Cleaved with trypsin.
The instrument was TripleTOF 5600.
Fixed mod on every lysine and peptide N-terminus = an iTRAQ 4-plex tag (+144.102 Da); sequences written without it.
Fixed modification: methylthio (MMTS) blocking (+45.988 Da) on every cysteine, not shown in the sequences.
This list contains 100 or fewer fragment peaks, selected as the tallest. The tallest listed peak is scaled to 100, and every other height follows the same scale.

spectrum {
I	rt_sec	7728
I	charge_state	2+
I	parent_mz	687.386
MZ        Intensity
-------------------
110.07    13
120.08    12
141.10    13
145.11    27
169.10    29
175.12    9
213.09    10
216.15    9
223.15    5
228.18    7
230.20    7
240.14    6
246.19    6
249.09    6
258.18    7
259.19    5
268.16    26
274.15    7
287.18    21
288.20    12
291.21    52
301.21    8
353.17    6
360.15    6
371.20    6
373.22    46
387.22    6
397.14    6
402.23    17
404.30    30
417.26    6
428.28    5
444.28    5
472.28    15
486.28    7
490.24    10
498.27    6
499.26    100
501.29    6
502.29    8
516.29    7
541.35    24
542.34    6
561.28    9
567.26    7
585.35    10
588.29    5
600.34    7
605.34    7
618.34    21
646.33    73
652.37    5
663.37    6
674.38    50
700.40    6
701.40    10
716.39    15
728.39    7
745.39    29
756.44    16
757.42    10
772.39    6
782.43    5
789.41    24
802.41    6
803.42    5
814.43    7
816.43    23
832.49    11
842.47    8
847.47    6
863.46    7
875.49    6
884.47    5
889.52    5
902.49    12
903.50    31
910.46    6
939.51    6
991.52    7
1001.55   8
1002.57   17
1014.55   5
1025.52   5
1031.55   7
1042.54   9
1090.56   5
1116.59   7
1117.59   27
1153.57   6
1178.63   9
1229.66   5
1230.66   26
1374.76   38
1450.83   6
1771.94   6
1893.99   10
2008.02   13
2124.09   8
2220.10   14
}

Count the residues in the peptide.
Length: 11 residues.

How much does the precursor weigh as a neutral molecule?
With 1.00728 as the proton mass, (m/z − 1.00728) × 2 = 1372.757 Da.

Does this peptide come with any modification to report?
No modifications to list.

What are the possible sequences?
LDVLDGLSEIR
Confidence in the match: confident

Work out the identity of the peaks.
mz,ion
175.12,y1
288.20,y2
674.38,y6
789.41,y7
902.49,y8
1001.55,y9
501.29,y9²⁺
1116.59,y10
373.22,b2
472.28,b3
700.40,b5
757.42,b6
486.28,y4-H2O
600.34,y5-NH3
772.39,y7-NH3
884.47,y8-H2O
939.51,b8-H2O
230.20,a1
145.11,intact tag

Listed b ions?
b2, b3, b5 and b6.

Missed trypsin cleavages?
No missed sites.

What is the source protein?
Adenylosuccinate synthetase (purA, B7JBZ1), residues 335 to 345.